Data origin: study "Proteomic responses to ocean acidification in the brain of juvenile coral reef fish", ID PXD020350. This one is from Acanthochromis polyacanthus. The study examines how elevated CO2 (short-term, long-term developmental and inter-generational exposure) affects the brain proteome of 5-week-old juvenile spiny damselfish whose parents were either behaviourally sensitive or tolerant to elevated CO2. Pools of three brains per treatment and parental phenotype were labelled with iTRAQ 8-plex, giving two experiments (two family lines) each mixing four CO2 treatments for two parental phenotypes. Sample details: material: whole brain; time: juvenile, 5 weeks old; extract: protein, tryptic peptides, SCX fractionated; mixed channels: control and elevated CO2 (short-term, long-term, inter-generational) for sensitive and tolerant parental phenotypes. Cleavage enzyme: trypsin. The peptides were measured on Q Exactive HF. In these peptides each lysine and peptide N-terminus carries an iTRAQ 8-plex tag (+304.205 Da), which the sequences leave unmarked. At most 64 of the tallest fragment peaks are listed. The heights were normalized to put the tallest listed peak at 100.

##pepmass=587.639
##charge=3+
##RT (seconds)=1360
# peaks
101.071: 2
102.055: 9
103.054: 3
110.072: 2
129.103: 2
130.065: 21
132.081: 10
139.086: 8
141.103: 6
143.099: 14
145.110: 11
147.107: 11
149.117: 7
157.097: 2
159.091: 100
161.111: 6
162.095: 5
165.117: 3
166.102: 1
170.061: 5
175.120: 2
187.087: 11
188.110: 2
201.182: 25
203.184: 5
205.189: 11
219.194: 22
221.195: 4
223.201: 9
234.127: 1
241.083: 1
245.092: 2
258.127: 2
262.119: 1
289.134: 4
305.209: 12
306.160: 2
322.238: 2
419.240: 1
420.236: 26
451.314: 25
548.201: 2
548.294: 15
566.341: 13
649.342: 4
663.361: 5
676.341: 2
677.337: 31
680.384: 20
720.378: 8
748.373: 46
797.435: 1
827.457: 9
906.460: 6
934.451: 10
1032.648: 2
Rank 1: DQEAWFNDK
Conf.: secure, 99%
Mods: only the fixed ones; Molecular formula: C65[13C]14H117N19[15N]2O24; Monoisotopic mass: 1759.8991 Da; Intensity explained: 60%; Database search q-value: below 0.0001; From protein: Si:ch211-156l18.7 (A0A3Q1F4C7); Protein positions: 273-281; Protein's organism: Acanthochromis polyacanthus; Precursor neutral mass: 1759.895 Da
Fragment annotation:
imm(Q)	101.071
imm(E)	102.055
imm(W)	159.091
int. FN	262.119
whole tag	305.209
b1	420.236
y1	451.314
b2	548.294
y2	566.341
a3	649.342
y3-NH3	663.361
b3	677.337
y3	680.384
a4	720.378
b4	748.373
y4	827.457
a5	906.460
b5	934.451